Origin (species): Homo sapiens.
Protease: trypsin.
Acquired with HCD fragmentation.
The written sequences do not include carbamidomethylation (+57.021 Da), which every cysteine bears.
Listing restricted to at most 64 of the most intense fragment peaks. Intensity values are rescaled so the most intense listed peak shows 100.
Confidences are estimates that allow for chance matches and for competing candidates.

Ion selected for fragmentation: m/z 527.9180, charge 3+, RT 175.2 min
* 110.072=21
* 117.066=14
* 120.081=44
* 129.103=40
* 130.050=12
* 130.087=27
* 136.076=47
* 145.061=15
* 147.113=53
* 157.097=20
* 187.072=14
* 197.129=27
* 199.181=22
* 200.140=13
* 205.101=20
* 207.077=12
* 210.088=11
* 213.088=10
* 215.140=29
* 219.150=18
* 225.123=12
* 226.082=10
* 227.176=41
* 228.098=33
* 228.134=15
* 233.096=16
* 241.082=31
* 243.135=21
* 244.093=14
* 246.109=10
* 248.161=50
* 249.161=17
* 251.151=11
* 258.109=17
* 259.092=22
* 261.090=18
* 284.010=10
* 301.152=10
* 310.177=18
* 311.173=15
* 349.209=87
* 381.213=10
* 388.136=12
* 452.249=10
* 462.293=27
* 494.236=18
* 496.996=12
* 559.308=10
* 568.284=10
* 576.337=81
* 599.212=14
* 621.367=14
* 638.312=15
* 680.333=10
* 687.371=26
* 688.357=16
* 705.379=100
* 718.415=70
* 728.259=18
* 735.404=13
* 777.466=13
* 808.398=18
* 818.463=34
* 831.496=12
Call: GSTMEEELENITTK 99%
Formula: C64H108N16O28S
Intensity explained: 42%
Backbone bonds with an ion: 9 of 13
From protein: Cytosolic phospholipase A2 (PLA2G4A, P47712)
Protein positions: 414-427
Protein's organism: Homo sapiens
Order taken from the database: G1-S2, M4-E7
Assignments:
ion	m/z
a2	117.066
y1-H2O	129.103
y1-NH3	130.087
b2	145.061
y1	147.113
b3-H2O	228.098
b3	246.109
y2	248.161
y3	349.209
int EEE	388.136
y4	462.293
y5-NH3	559.308
y5	576.337
y6-H2O	687.371
y6-NH3	688.357
y6	705.379
y7	818.463